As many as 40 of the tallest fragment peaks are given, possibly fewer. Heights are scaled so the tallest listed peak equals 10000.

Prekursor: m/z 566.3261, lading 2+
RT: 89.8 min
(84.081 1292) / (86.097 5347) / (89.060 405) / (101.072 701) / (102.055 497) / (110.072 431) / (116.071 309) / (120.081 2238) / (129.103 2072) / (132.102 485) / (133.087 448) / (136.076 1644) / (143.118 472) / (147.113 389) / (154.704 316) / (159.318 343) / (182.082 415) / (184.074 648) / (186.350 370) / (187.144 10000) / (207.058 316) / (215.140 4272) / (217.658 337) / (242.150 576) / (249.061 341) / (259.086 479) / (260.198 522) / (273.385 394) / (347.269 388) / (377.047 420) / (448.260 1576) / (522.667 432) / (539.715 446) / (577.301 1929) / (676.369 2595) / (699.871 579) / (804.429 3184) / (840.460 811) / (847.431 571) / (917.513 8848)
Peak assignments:
147.113 y1 +K
260.198 y2 +L
448.260 y4 +GM
577.301 y5 +E
676.369 y6 +V
804.429 y7 +Q
917.513 y8 +L
215.140 b2 +TL
129.103 y1-H2O
187.144 a2
242.150 internal-LQ
84.081 immonium K-NH3
86.097 immonium L/I
101.072 immonium Q
102.055 immonium E
Peptide candidates:
1. TLLQVEGMLK: 0.99
Calculated mass: 1130.6369 Da
Matched intensity: 76%
Bonds covered: 7 of 9
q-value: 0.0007
From protein: Circadian-associated transcriptional repressor (CIART, Q8N365)
Residues: 180-189
Protein's organism: Homo sapiens
Neutral mass: 1130.638 Da
Order not shown by the fragments: T1-L2, G7-M8

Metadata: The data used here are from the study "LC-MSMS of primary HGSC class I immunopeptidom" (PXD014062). The sample material stems from Homo sapiens. Prep note: protease digestion skipped. Instrument used: Q Exactive HF.